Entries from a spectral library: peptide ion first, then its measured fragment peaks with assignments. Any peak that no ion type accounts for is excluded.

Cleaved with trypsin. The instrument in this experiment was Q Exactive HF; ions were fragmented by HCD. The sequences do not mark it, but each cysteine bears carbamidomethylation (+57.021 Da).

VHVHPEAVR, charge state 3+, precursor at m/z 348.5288
110.072 = 999 Imm-H
158.092 = 142 y1-NH3
175.119 = 422 y1
209.140 = 527 a2
237.134 = 720 b2
274.186 = 112 y2
286.163 = 429 y5^2
315.506 = 133 y8^3
336.204 = 165 b3
345.225 = 379 y3
354.693 = 99 y6^2
474.267 = 449 y4
571.320 = 548 y5
708.381 = 185 y6
Probability correct: 0.99

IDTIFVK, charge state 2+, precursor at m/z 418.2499
120.081 = 259 Imm-F
129.102 = 343 y1-H2O
130.086 = 321 y1-NH3
147.113 = 689 y1
187.144 = 266 int(TI-CO)
201.123 = 666 a2
215.139 = 351 int(TI)
217.082 = 145 int(DT)
219.149 = 203 int(FV-CO)
228.171 = 55 y2-H2O
229.118 = 493 b2
233.166 = 61 int(IF-CO)
246.181 = 626 y2
247.145 = 113 int(FV)
261.160 = 136 int(IF)
302.169 = 52 a3
312.155 = 616 b3-H2O
330.166 = 684 b3
362.207 = 377 int(TIF)
393.249 = 676 y3
477.234 = 387 int(DTIF)
506.332 = 126 y4
607.381 = 552 y5
704.396 = 258 y6-H2O
722.407 = 999 y6
Probability correct: 0.99